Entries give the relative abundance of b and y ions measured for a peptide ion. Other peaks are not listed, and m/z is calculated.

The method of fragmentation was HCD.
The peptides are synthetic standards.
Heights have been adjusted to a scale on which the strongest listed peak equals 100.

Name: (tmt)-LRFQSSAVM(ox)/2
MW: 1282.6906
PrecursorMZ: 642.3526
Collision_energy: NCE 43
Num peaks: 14
166.053 79 y1
265.122 18 y2
387.745 17 b4^2
431.261 35 b5^2
474.777 100 b6^2
499.355 3 b2
510.295 44 b7^2
559.830 5 b8^2
646.424 18 b3
774.482 10 b4
861.514 13 b5
948.546 41 b6
1019.584 32 b7
1118.652 2 b8

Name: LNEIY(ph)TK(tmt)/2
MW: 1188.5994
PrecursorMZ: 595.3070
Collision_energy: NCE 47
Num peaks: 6
228.134 78 b2
357.177 19 b3
376.276 100 y1
477.323 93 y2
720.353 59 y3
833.437 7 y4

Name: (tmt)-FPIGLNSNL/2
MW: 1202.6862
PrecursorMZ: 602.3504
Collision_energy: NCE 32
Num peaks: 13
132.102 3 y1
246.145 12 y2
333.177 4 y3
377.239 38 b1
447.220 1 y4
474.291 7 b2
587.375 61 b3
644.397 100 b4
757.481 83 b5
827.462 1 y8
871.524 31 b6
958.556 14 b7
1072.599 5 b8

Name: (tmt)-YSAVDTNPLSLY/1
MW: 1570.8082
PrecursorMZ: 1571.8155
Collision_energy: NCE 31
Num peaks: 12
393.234 17 b1
480.266 17 b2
551.303 38 b3
592.334 9 y5
650.371 39 b4
765.398 100 b5
866.446 35 b6
980.489 98 b7
1077.541 15 b8
1190.625 19 b9
1277.657 16 b10
1390.742 5 b11

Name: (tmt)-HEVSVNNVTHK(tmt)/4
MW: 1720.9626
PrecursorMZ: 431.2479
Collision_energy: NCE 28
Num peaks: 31
184.118 9 b1^2
248.639 48 b2^2
257.171 24 y2^2
298.174 28 b3^2
307.695 15 y3^2
341.690 24 b4^2
357.229 5 y4^2
367.229 59 b1
376.276 37 y1
376.551 2 y8^3
391.224 3 b5^2
414.250 10 y5^2
448.245 23 b6^2
471.272 59 y6^2
496.272 79 b2
505.267 27 b7^2
513.335 49 y2
520.806 25 y7^2
554.801 3 b8^2
564.322 100 y8^2
595.340 11 b3
613.856 12 y9^2
614.382 54 y3
678.378 1 y10^2
682.372 10 b4
713.451 4 y4
781.441 4 b5
827.494 2 y5
895.484 2 b6
941.537 2 y6
1009.526 1 b7

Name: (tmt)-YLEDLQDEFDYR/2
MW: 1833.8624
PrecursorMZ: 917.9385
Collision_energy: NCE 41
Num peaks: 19
175.119 22 y1
338.182 100 y2
393.234 25 b1
453.209 2 y3
506.318 11 b2
600.278 4 y4
635.360 9 b3
729.320 13 y5
750.387 38 b4
844.347 2 y6
863.471 7 b5
991.530 3 b6
1085.490 9 y8
1106.557 7 b7
1200.517 2 y9
1235.599 2 b8
1329.559 2 y10
1442.643 2 y11
1497.695 2 b10

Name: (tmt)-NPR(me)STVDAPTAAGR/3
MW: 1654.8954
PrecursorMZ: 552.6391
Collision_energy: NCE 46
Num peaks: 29
175.119 43 y1
232.140 6 y2
238.135 2 y5^2
286.661 6 y6^2
303.178 9 y3
306.195 17 b3^2
344.213 81 b1
349.711 3 b4^2
374.215 24 y4
400.235 7 b5^2
441.266 5 b2
449.769 5 b6^2
475.262 32 y5
507.283 100 b7^2
542.801 23 b8^2
572.315 41 y6
591.327 10 b9^2
641.851 10 b10^2
643.352 56 y7
656.852 6 y13^2
677.370 5 b11^2
741.399 4 b13^2
758.379 15 y8
857.448 5 y9
898.531 1 b6
958.495 3 y10
1013.558 14 b7
1045.527 6 y11
1084.595 2 b8

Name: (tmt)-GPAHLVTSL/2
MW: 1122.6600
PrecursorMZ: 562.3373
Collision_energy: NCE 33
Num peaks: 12
110.071 5 imm(H)
219.134 5 y2
296.674 100 b4^2
320.182 4 y3
353.216 85 b5^2
402.750 29 b6^2
453.274 11 b7^2
455.282 12 b3
496.790 4 b8^2
592.340 17 b4
705.424 6 b5
804.493 4 b6

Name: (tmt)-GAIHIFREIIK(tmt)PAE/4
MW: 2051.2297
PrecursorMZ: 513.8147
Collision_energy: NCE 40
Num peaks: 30
120.081 3 imm(F)
148.060 13 y1
219.098 21 y2
287.192 7 b1
304.690 38 b4^2
316.150 36 y3
358.229 63 b2
361.232 7 b5^2
385.228 15 b8^3
422.922 9 b9^3
434.766 3 b6^2
460.617 3 b10^3
471.313 91 b3
512.816 10 b7^2
527.982 2 y11^3
577.338 26 b8^2
579.703 100 b11^3
592.864 6 y8^2
608.372 22 b4
612.054 2 b12^3
633.880 30 b9^2
635.733 4 b13^3
666.398 27 y9^2
673.408 17 y4
690.422 16 b10^2
721.456 4 b5
722.940 36 y10^2
786.492 2 y5
791.469 14 y11^2
1028.619 2 y7

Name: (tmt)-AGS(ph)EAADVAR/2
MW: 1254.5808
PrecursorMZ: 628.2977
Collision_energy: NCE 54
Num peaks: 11
175.119 100 y1
246.156 15 y2
301.207 24 b1
345.224 61 y3
358.229 17 b2
460.251 4 y4
531.289 2 y5
602.326 5 y6
654.270 1 b4
725.307 1 b5
731.368 1 y7

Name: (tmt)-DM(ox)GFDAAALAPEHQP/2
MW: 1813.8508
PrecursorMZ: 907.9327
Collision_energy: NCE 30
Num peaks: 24
116.071 4 y1
244.129 5 y2
345.197 15 b1
381.188 33 y3
510.231 3 y4
607.283 31 y5
678.321 10 y6
696.322 3 b4
786.372 36 b13^2
791.405 2 y7
811.349 18 b5
850.401 100 b14^2
862.442 2 y8
882.386 7 b6
933.479 1 y9
953.424 13 b7
1004.516 3 y10
1024.461 25 b8
1119.543 1 y11
1137.545 30 b9
1208.582 61 b10
1434.677 13 b12
1470.668 2 y14
1571.736 1 b13

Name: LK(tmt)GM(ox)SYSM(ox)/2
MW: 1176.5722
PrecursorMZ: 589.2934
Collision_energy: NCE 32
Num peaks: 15
166.053 68 y1
253.085 100 y2
338.207 6 b4^2
381.723 8 b5^2
416.149 9 y3
463.254 4 b6^2
471.349 31 b2
503.181 7 y4
506.770 7 b7^2
528.371 12 b3
675.406 23 b4
707.237 3 y6
762.438 30 b5
925.501 57 b6
1012.534 22 b7

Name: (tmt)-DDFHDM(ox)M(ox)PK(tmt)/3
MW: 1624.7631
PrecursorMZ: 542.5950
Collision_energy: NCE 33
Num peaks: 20
237.168 4 y2^2
310.686 5 y3^2
345.197 3 b1
372.679 18 b4^2
376.276 16 y1
384.203 5 y4^2
430.193 71 b5^2
441.717 4 y5^2
460.224 55 b2
473.328 100 y2
503.711 56 b6^2
510.246 3 y6^2
577.228 15 b7^2
583.780 15 y7^2
607.292 27 b3
620.364 12 y3
744.351 14 b4
767.399 4 y4
859.378 6 b5
882.426 3 y5